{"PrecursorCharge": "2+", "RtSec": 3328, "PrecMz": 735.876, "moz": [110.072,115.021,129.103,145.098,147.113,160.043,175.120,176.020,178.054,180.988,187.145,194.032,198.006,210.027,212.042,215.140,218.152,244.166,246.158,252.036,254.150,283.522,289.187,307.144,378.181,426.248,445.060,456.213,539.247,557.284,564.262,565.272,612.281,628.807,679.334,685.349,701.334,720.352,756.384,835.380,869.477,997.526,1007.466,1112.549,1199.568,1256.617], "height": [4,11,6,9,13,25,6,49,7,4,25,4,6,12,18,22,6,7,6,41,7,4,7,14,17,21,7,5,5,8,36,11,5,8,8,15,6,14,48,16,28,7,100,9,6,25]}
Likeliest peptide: LTGSDQIAQMHAAK
Confidence: near certain, 99%
Runners-up: none
Mods: none
Theoretical neutral mass: 1469.7297 Da
Explained intensity: 40%
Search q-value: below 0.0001
Taxon: Pseudomonas aeruginosa
Neutral mass: 1469.737 Da
Interpreted peaks: 110.07 -> immonium H, 129.10 -> y(1)-H2O, 147.11 -> y(1), 187.15 -> a(2), 215.14 -> b(2), 218.15 -> y(2), 244.17 -> a(3), 254.15 -> b(3)-H2O, 289.19 -> y(3), 426.25 -> y(4), 456.21 -> b(5)-H2O, 557.28 -> y(5), 628.81 -> y(12) 2+, 679.33 -> y(13) 2+, 685.35 -> y(6), 756.38 -> y(7), 869.48 -> y(8), 997.53 -> y(9), 1112.55 -> y(10), 1199.57 -> y(11), 1256.62 -> y(12)

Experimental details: Species: Pseudomonas aeruginosa PAO1. Sample details: strain: PAO1; material: cell lysate; medium: iron-starvation medium. Proteins were proteolysed with trypsin. Acquisition instrument: Q Exactive.